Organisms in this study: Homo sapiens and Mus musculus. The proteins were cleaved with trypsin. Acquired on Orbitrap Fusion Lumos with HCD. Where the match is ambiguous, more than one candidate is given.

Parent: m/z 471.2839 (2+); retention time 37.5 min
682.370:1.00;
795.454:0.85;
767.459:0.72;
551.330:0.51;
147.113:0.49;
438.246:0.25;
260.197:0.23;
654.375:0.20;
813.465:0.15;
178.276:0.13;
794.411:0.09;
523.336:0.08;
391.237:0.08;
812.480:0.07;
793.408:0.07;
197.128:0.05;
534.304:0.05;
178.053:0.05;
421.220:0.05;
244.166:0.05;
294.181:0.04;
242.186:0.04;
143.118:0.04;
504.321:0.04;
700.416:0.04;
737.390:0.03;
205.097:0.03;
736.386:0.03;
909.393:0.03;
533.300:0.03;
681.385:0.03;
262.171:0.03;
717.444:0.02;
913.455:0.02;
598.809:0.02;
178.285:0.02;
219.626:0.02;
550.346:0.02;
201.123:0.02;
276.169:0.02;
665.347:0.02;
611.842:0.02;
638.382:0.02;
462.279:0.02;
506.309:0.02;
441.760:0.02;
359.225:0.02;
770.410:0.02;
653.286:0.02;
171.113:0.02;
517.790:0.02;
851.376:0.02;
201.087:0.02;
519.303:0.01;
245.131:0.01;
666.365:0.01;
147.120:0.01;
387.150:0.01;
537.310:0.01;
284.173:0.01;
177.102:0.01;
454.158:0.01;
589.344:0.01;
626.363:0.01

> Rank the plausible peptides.
1) [-17.0265]-QLGRIMLK - high

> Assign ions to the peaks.
y1 147.113
y2 260.197
y3 391.237
y4 504.321
y6 717.444
y6 2+ 359.225
b4 438.246
b4 2+ 219.626
b5 551.330
b5 2+ 276.169
b6 682.370
b7 795.454
y2-H2O 242.186
y6-NH3 700.416
b4-NH3 421.220
b5-NH3 534.304
b6-NH3 665.347
a2 197.128
a5 523.336
a6 654.375
a7 767.459
precursor-H2O 2+ 462.279
internal-LG-CO 143.118
internal-LG 171.113
internal-IM 245.131

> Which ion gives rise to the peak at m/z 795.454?
The identity of the m/z 795.454 peak is b7: the first 7 residues (QLGRIML), charge 1+.

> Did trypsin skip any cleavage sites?
Count: 1. Location: after R4.